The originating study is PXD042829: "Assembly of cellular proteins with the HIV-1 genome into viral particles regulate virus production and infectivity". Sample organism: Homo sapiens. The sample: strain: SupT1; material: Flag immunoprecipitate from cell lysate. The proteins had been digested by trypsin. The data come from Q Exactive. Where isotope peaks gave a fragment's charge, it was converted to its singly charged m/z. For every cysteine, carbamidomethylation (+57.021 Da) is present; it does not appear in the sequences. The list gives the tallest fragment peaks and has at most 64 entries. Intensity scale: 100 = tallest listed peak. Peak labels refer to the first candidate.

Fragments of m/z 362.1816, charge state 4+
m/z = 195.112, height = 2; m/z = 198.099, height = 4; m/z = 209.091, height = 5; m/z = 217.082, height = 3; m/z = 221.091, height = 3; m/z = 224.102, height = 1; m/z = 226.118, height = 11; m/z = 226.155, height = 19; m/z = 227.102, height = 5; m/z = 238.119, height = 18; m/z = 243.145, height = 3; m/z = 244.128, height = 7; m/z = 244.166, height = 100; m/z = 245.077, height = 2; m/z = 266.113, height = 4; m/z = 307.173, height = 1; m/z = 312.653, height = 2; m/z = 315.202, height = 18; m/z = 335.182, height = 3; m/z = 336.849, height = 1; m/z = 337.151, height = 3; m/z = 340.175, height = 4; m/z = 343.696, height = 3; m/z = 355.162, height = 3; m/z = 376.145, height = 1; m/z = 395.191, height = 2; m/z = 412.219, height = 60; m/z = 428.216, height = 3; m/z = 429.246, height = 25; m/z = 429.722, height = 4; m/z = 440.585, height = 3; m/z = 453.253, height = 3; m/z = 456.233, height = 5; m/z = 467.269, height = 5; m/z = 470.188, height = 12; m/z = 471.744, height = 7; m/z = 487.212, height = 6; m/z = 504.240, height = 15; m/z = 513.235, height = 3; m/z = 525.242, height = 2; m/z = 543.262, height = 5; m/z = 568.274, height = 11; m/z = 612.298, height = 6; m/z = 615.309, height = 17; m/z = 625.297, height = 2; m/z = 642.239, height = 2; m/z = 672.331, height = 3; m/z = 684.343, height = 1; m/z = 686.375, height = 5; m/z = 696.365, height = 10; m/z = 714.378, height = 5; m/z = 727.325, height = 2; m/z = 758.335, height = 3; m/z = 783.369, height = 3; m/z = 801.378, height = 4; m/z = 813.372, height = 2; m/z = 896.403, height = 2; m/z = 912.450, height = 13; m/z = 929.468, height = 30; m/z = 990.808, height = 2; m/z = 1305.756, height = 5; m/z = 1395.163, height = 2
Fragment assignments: 217.082 (internal-DE-CO), 226.118 (b2-H2O), 226.155 (y2-H2O), 227.102 (b2-NH3), 243.145 (internal-NK), 244.128 (b2), 244.166 (y2), 245.077 (internal-DE), 315.202 (y3), 355.162 (b3-H2O), 412.219 (y4-NH3), 429.246 (y4), 470.188 (b4-NH3), 471.744 (y9-NH3²⁺), 487.212 (b4), 543.262 (y5-NH3), 615.309 (b5), 696.365 (b6-H2O), 714.378 (b6)
Shortlist: {"KDENKVDGMNAPK": 0.99}
Modified residues: none
Mass error: -0.5 ppm
Cleavages seen: 7 of 12
Source protein: Eukaryotic translation initiation factor 4B (EIF4B, P23588)
Residues: 525-537
Measured neutral mass: 1444.697 Da
Stretches of unproven order: K1-D2, E3-N4, D7-M9, P12-K13